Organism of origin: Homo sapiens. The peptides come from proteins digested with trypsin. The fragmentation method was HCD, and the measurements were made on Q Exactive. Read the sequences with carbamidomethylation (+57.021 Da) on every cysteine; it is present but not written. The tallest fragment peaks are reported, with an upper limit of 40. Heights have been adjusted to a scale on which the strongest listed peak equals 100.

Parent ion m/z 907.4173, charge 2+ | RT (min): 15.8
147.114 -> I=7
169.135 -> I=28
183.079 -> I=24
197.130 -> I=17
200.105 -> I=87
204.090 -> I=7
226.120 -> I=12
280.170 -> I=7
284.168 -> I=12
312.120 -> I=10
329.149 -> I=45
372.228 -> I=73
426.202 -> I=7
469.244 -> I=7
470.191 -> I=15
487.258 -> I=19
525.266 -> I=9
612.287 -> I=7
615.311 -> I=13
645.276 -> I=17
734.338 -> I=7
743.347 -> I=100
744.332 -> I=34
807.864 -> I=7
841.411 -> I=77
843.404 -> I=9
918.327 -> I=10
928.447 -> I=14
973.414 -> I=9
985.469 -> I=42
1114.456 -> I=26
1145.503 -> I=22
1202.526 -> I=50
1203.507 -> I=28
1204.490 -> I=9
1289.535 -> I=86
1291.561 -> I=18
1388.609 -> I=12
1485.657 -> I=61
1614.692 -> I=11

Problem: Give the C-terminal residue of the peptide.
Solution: Lysine [K].

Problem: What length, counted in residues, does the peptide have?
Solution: It has 17 residues.

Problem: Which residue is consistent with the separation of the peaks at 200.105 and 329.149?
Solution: That is a gap of 129.044, so it matches glutamate (E) (residue mass 129.043).

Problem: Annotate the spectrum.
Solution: y1 +K at 147.114; y3 +PQ at 372.228; y4 +D at 487.258; y5 +Q at 615.311; y7 +PE at 841.411; y8 +S at 928.447; y9 +G at 985.469; y10 +C at 1145.503; y11 +G at 1202.526; y12 +S at 1289.535; y12++ at 645.276; y13 +V at 1388.609; y14 +P at 1485.657; y14++ at 743.347; y15 +E at 1614.692; y15++ at 807.864; b2 +AQ at 200.105; b3 +E at 329.149; b4 +P at 426.202; b5 +V at 525.266; b10 at 973.414; y4-H2O at 469.244; y14-H2O++ at 734.338; b2-NH3 at 183.079; b3-NH3 at 312.120; internal-PV-CO at 169.135; internal-PV at 197.130; internal-PQ at 226.120; internal-PEQD at 470.191

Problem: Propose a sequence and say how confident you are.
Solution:
- AQEPVSGCGSPEQDPQK, probability 0.99